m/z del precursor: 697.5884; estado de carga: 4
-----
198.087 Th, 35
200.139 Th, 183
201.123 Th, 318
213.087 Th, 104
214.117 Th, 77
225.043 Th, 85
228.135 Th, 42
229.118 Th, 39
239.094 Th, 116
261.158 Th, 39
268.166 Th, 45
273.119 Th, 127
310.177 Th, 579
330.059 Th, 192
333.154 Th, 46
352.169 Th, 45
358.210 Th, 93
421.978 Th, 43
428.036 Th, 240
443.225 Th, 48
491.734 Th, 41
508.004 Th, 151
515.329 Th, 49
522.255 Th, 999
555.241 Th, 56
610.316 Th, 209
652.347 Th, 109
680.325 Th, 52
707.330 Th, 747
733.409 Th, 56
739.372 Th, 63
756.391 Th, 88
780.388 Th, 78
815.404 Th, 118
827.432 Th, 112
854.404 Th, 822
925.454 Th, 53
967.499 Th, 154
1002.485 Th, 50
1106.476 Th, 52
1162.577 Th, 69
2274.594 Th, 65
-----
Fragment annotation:
310.177: y2 +YK
522.255: y4 +PD
707.330: y6 +GQ
854.404: y7 +F
967.499: y8 +I
273.119: b3 +ASN
443.225: b5 +IG
756.391: b8 +EIA
827.432: b9 +A
555.241: b6-17
739.372: b8-17
200.139: internal NI-28
213.087: internal PD
214.117: internal AAA
228.135: internal NI
261.158: internal IF
333.154: internal FGQ
Best hit: ASNIGEIAAAGADM(ox)FVAGSAIFGQPDYK
Probability correct: 0.90
Theoretical neutral mass: 2786.3221 Da
Bond coverage: 9 of 27
Observed mass: 2786.324 Da

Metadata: Enzymatic digestion was performed using trypsin.